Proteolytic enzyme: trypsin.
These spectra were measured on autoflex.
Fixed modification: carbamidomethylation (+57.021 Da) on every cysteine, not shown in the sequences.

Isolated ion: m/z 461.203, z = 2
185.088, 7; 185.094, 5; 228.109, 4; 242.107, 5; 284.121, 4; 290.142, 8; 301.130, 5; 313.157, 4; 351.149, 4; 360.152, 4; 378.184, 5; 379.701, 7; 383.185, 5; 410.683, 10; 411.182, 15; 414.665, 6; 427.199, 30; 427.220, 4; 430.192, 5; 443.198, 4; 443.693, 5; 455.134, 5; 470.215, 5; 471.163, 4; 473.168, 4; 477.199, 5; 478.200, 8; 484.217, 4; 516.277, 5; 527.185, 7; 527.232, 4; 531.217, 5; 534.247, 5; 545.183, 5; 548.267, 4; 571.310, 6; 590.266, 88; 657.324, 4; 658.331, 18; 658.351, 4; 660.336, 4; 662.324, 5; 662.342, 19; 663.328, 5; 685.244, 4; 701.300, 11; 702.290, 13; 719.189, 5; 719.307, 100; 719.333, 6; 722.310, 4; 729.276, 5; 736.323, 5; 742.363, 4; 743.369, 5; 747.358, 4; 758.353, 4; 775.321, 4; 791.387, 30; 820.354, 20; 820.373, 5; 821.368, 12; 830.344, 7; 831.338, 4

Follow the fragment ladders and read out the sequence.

Precursor neutral mass is 920.391 Da (m/z 461.203, charge state 2+).

y fragments, read from the C-terminus, starting with one water and one proton (19.018):
y2 290.142: +271.124 = a gap that fits D + R (order open)
y3 427.199: +137.057 = H
y4 590.266: +163.067 = Y
y5 719.307: +129.041 = E
y6 820.354: +101.047 = T
The gap from the last y ion to the whole peptide (MH+) is 101.04, which corresponds to T

Reading, N- to C-terminus: TTEYH[271.124] (unresolved stretches are given as masses).

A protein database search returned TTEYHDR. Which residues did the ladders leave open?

271.124 = DR (calculated 271.128)
Calculated mass 920.399 Da; observed 920.391 Da.

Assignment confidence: 0.99
Peak labels: 185.094 = b2-18, 290.142 = y2, 301.130 = int YH, 351.149 = y5-18(2+), 360.152 = y5(2+), 410.683 = y6(2+), 427.199 = y3, 477.199 = b4-18, 531.217 = int TEYH, 590.266 = y4, 701.300 = y5-18, 702.290 = y5-17, 719.307 = y5, 729.276 = b6-18, 820.354 = y6